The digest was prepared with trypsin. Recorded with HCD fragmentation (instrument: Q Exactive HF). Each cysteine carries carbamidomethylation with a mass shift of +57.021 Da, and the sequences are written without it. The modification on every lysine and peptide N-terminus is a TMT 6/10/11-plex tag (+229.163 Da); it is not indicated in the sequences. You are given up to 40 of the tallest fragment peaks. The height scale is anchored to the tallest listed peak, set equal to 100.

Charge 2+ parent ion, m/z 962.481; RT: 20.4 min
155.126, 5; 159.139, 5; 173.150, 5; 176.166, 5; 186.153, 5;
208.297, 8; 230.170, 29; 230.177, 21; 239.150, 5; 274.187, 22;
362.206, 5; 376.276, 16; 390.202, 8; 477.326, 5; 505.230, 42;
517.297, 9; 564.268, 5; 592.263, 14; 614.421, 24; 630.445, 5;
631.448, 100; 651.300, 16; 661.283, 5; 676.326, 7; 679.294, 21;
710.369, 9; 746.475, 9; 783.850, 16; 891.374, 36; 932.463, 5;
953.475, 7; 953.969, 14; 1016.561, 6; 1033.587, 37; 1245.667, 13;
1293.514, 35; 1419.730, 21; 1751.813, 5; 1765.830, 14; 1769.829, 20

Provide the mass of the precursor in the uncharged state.
Neutral mass = 2 × (m/z − 1.00728) = 1922.947 Da.

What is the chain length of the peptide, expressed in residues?
13 residues long.

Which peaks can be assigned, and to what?
y1 +K at 376.276, y3 +VR at 631.448, y4 +D at 746.475, y7 +SAE at 1033.587, y7++ at 517.297, y9 +PD at 1245.667, y11 +SS at 1419.730, y11++ at 710.369, b1 +C at 390.202, b2 +D at 505.230, b3 +S at 592.263, b4 +S at 679.294, b6 +PD at 891.374, b10 at 1293.514, y3-NH3 at 614.421, y7-NH3 at 1016.561, b4-H2O at 661.283, a1 at 362.206, a3 at 564.268, a4 at 651.300, p-H2O++ at 953.475, p-NH3++ at 953.969, whole tag at 230.170

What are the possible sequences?
CDSSPDSAEDVRK, probability 99%

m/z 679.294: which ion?
The peak at m/z 679.294 is assigned to b4, which represents the first 4 residues (CDSS), charge 1+.

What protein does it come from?
Alpha-2-HS-glycoprotein (AHSG, P02765), residues 132 to 144 (other genes whose proteins hold it: 1).

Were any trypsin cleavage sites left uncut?
The chain stayed uncut after R12, which makes 1.

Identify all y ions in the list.
y1, y3, y4, y7, y9 and y11.